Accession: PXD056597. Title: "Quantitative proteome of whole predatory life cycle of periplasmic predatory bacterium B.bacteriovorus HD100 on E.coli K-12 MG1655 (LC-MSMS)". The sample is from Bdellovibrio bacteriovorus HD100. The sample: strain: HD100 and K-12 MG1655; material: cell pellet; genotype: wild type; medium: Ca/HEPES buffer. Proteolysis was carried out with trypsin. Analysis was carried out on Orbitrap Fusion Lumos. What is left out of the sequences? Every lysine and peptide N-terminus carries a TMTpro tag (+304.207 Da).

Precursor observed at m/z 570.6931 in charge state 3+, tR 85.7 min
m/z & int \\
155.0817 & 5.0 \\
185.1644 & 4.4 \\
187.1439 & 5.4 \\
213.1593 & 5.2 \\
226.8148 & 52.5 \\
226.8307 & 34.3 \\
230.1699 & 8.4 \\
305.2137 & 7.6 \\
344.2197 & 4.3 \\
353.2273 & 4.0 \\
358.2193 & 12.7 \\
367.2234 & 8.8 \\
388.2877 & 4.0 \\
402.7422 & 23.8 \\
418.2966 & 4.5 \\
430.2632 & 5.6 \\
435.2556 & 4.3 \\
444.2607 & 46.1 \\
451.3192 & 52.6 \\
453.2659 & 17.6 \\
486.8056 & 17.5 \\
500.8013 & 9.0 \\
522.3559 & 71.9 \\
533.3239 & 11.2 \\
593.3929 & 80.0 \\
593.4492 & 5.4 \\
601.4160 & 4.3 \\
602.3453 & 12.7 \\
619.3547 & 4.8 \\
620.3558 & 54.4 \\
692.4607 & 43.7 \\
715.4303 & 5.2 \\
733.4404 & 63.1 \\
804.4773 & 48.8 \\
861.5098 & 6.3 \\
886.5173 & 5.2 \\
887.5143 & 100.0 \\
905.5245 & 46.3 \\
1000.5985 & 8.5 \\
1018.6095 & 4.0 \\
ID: LDSLATIVAAK (very strong, 99%)
Calculated mass: 1709.0584 Da; Error: -0.6 ppm; Backbone bonds with an ion: 10 of 10; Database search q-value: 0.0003; Source protein: DUF4142 domain-containing protein (Bd0172, Q6MRB8); Residues: 97-107; Neutral mass: 1709.057 Da
Peak identities:
185.1644	internal-IV-CO
213.1593	internal-IV
305.2137	intact tag
418.2966	b1
451.3192	y1
522.3559	y2
533.3239	b2
593.3929	y3
602.3453	b3-H2O
620.3558	b3
692.4607	y4
715.4303	b4-H2O
733.4404	b4
804.4773	b5
887.5143	b6-H2O
905.5245	b6
1000.5985	b7-H2O
1018.6095	b7